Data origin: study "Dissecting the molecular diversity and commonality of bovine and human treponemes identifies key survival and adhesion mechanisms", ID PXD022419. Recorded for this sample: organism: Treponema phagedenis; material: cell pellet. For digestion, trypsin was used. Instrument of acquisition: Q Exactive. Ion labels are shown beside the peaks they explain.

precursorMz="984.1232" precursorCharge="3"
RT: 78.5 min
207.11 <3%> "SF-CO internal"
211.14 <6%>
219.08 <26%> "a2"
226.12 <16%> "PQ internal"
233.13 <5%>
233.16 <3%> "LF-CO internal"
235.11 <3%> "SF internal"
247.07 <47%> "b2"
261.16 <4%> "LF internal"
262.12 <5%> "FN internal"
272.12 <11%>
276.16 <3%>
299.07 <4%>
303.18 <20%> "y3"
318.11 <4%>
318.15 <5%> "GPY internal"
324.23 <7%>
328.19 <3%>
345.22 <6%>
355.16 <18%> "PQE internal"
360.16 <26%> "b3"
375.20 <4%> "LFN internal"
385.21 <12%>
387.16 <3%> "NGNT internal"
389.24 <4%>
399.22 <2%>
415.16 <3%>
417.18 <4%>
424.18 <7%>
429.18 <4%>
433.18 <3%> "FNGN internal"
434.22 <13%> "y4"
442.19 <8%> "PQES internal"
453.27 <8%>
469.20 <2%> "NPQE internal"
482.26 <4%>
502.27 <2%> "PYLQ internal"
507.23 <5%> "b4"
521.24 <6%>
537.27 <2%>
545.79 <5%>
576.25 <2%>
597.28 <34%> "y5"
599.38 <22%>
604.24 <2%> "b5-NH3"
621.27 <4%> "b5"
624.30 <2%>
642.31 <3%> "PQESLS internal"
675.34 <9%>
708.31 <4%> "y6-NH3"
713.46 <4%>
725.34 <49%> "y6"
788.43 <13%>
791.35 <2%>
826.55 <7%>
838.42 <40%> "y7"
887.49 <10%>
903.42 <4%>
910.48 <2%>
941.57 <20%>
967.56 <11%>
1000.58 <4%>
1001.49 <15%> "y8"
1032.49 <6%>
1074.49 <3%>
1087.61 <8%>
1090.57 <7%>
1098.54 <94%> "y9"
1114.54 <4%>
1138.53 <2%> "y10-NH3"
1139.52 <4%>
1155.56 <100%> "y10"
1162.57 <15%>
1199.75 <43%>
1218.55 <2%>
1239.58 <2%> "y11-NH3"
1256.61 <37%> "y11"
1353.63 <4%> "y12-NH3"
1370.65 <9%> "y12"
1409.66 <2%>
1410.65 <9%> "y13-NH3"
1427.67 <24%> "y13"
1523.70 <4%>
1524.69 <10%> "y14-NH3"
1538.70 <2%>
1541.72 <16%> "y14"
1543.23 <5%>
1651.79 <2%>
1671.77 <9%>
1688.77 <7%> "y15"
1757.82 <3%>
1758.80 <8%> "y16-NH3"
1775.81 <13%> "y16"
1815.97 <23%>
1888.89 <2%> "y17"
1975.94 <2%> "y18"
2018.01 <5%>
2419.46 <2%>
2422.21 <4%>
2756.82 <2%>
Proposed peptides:
1. DMLFNPQESLSFNGNTGPYLQYMGAR (99%)
Formula: C130H192N34O41S2
Monoisotopic mass: 2949.3426 Da
Precursor error: +1.8 ppm
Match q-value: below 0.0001
Neutral mass: 2949.348 Da
Looks chimeric with: AMDVLVPYLGEIIGGSEREDNYAALEK/3 at m/z 984.83, with 276.16 y2; 318.11 b3; 389.24 y3; 417.18 b4; 1538.70 y14; 1651.79 y15